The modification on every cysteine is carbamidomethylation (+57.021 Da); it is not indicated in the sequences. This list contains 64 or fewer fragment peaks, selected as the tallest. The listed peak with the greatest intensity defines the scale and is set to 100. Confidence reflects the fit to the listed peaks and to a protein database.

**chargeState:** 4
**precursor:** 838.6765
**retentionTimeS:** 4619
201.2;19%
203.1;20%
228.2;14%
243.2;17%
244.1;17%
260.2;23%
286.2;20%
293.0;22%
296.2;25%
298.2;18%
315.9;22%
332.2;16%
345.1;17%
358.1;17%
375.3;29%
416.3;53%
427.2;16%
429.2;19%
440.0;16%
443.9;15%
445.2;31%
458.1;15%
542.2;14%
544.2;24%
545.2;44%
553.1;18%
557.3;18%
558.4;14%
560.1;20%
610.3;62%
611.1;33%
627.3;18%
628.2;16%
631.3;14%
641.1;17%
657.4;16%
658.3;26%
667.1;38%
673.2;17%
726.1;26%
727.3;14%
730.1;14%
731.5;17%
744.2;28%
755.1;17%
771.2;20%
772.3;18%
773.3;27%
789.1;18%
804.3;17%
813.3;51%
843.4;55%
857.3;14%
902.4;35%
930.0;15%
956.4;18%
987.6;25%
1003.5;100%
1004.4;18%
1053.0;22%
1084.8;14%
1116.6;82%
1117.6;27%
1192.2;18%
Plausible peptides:
1. LSIPISFVLNYMDSFYELPSFVHVHPGDK: 0.99
Molecular formula: C159H231N35O43S | Precursor mass error: +2.5 ppm | Explained intensity: 25% | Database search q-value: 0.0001 | Order not shown by the fragments: L1-S2, I3-N10, S14-F15, P19-V24, P26-K29
Fragment matches: 416.3 [y4+], 553.1 [y5+], 610.3 [y11++], 667.1 [y12++], 731.5 [y13++], 813.3 [y14++], 930.0 [y16++], 987.6 [y17++], 1053.0 [y18++], 201.2 [b2+], 1084.8 [b10+], 244.1 [y2-H2O+], 296.2 [b3-H2O+], 286.2 [a3+]

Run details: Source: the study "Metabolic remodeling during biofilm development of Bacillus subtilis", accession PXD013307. The sample comes from Bacillus subtilis subsp. subtilis NCIB 3610 = ATCC 6051 = DSM 10. Proteolysis was carried out with trypsin. Fragmentation technique: HCD. Fragments were measured at unit resolution, so match them within 0.5 m/z.